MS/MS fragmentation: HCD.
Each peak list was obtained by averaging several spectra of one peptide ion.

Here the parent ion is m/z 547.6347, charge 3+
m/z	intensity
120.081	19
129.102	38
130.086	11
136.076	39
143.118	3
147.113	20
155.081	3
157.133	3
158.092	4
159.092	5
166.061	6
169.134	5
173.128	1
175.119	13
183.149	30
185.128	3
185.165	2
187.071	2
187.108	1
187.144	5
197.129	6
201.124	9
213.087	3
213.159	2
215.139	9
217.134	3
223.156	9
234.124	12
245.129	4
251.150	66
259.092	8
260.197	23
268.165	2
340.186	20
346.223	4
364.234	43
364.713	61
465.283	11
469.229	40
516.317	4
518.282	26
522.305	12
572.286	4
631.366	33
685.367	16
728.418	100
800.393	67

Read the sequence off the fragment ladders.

The uncharged mass of the precursor at m/z 547.6347 (3+) is 1639.882 Da.

y ladder as read from the C-terminus, with water plus a proton (19.018) as the base:
y1 147.113: +128.095 = K
y2 260.197: +113.084 = L/I
y4 518.282: +258.085 = maybe E + E
y5 631.366: +113.084 = L/I
y6 728.418: +97.052 = P
End of the y ladder to MH+: 912.47 = residues not identified by this step

Series: b; read from: N-terminus; start: a proton (1.007):
b2 251.150: +250.143 = a gap that may be H + L/I (this step gives no order)
b3 364.234: +113.084 = L/I
b4 465.283: +101.049 = T
b5 522.305: +57.022 = G
b6 685.367: +163.062 = Y
b7 800.393: +115.026 = D

Across the two ladders, b 800.393 to the complement of y 728.418: 113.09 = L/I

The steps fix [250.143]LTGYDLPL[258.085]LK, where a mass stands for residues that they leave open. Mass does not tell L from I, so L stands for either.

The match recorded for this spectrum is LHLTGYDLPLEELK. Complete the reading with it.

- LH: calculated 250.143, observed 250.143
- EE: calculated 258.085, observed 258.085
Calculated mass 1639.882 Da; observed 1639.882 Da.

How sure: high
Assigned peaks: y1 = 147.113; y2 = 260.197; y4 = 518.282; y5 = 631.366; y6 = 728.418; y6++ = 364.713; b2 = 251.150; b3 = 364.234; b4 = 465.283; b5 = 522.305; b6 = 685.367; b7 = 800.393; y1-H2O = 129.102; y1-NH3 = 130.086; b3-H2O = 346.223; a2 = 223.156; int(LT-CO) = 187.144; int(LT-H2O) = 197.129; int(LT) = 215.139; int(EE) = 259.092; int(PLE) = 340.186; int(PLEE) = 469.229; immonium Y = 136.076